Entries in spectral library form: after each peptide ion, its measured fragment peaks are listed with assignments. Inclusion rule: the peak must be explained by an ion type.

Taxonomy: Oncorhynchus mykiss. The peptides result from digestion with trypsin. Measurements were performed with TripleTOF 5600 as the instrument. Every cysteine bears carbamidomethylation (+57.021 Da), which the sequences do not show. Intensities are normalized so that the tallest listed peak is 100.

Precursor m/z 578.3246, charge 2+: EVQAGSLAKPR
201.123	36	a2
211.106	9	b2-H2O
216.097	3	internal AGS
272.172	19	y2
339.165	31	b3-H2O
400.274	20	y3
455.272	14	y9-H2O^2+
455.760	22	y9-NH3^2+
464.274	22	y9^2+
471.305	34	y4
584.388	31	y5
671.416	22	y6
728.436	100	y7
799.483	95	y8
910.505	21	y9-NH3
927.536	41	y9
1026.601	3	y10
Estimated confidence: confident, 99%

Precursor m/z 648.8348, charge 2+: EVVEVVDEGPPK
229.121	54	b2
310.182	27	b3-H2O
341.214	36	y3
398.237	36	y4
439.224	27	b4-H2O
527.279	36	y5
642.316	64	y6
840.439	100	y8
969.490	45	y9
1068.574	27	y10
Estimated confidence: confident, 99%